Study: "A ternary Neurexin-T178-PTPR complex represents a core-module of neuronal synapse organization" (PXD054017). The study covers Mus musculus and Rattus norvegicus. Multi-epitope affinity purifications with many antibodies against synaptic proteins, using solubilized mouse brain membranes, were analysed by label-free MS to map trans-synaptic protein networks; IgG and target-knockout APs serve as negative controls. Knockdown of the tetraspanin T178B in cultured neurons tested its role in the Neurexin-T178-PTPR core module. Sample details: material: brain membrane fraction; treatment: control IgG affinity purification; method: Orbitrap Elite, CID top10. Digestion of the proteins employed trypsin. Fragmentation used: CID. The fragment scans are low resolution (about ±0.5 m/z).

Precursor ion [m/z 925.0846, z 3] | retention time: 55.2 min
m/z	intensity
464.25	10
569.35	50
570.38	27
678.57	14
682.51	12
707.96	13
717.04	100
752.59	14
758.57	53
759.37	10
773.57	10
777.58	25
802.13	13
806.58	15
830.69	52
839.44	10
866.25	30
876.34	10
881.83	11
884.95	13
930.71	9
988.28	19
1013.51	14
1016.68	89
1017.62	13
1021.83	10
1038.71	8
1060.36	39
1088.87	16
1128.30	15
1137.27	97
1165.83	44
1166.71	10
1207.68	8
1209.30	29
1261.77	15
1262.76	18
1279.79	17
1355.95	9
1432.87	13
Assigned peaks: y13++ at 717.04 | y23+++ at 758.57 | y14++ at 773.57 | y24+++ at 777.58 | y15++ at 802.13 | y25+++ at 806.58 | y16++ at 830.69 | y17++ at 866.25 | y27+++ at 881.83 | y18++ at 930.71 | y19++ at 988.28 | y9 at 1013.51 | y20++ at 1016.68 | y21++ at 1060.36 | y22++ at 1088.87 | y23++ at 1137.27 | y24++ at 1165.83 | y11 at 1207.68 | y25++ at 1209.30 | y13 at 1432.87
Possible sequences: {"EPESGPGSGDEAGGLPQGHSGTLMMAFR selected as M+1": "85%"}
Mods: none | Formula: C115H178N34O42S2 | Bond coverage: 16 of 27 | Protein: IQ motif and SEC7 domain-containing protein 3 (Iqsec3, Q3TES0) | Precursor neutral mass: 2772.232 Da (M+1 peak)